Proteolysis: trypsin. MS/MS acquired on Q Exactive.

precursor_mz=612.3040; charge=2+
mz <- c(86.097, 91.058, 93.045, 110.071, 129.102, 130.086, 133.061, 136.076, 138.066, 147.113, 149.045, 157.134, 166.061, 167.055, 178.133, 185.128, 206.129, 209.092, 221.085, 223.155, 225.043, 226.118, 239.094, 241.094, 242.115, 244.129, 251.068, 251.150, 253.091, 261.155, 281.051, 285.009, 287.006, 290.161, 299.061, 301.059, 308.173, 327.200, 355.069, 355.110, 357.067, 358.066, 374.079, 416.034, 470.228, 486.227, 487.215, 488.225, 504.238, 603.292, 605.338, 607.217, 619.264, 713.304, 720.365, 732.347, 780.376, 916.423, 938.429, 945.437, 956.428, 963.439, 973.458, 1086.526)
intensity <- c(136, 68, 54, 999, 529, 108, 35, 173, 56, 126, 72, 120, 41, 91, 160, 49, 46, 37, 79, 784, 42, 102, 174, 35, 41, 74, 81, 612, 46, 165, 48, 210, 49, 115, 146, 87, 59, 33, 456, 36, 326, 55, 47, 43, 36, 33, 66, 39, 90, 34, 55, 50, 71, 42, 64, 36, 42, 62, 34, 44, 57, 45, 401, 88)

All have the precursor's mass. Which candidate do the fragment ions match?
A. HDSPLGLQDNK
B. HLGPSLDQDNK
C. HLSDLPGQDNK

B. Matched fragment ions of the b and y series: 7 for A, 13 for B and 8 for C.

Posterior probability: 0.99
Annotated peaks:
110.071  immonium H
223.155  a2
251.150  b2
129.102  y1-H2O
973.458  y9
261.155  y2
86.097  immonium L/I
147.113  y1
290.161  b3-H2O
130.086  y1-NH3
504.238  y4
1086.526  y10
244.129  y2-NH3
619.264  y5
487.215  y4-NH3
720.365  b7
916.423  y8
308.173  b3
956.428  y9-NH3
605.338  b6
963.439  b9
945.437  b9-H2O
242.115  internal GPS
732.347  y6
603.292  prec-H2O^2+
486.227  y4-H2O